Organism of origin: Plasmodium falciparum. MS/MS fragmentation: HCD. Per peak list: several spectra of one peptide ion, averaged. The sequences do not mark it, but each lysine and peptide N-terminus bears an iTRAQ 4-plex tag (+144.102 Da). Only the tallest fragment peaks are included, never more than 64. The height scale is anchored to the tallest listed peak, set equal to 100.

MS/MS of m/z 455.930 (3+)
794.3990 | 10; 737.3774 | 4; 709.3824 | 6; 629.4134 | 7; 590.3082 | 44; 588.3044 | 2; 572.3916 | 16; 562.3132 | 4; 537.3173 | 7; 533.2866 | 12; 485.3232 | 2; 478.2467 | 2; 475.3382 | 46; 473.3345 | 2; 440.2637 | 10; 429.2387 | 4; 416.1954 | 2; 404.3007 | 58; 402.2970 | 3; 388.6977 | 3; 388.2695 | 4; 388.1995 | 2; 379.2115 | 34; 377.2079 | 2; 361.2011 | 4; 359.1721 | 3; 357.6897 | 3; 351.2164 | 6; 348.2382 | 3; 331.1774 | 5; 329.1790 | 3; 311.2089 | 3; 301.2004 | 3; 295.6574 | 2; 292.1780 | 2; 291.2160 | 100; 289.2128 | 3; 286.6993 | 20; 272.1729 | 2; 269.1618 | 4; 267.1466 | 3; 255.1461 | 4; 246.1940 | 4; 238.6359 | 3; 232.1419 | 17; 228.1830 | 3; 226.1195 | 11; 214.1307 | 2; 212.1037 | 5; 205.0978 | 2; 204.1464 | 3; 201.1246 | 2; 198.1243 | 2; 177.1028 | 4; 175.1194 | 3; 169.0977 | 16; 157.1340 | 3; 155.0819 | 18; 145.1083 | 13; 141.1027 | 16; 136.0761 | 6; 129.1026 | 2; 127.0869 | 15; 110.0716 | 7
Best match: SFPGGFGPAIK [secure]
Modifications: only the fixed ones; Formula: C60[13C]6H100N14[15N]2O15; From protein: Cytoadherence-linked asexual protein 3.1 (CLAG3.1, O77310); Location: 1166-1176; Protein's organism: Plasmodium falciparum
Peaks accounted for: y1 291.2160; y2 404.3007; y3 475.3382; b5 590.3082; b2 379.2115; y4²⁺ 286.6993; int. PG 155.0819; b1 232.1419; y4 572.3916; int. PA 169.0977; int. PA-CO 141.1027; int. PG-CO 127.0869; whole tag 145.1083; b4 533.2866; int. GPA 226.1195; b7 794.3990; y5 629.4134; a6 709.3824; a2 351.2164; int. PGG 212.1037; b6 737.3774; int. GF-CO 177.1028; a5 562.3132; b2-H2O 361.2011; a1 204.1464; int. FPGG 359.1721; int. GF 205.0978; int. PGGFG 416.1954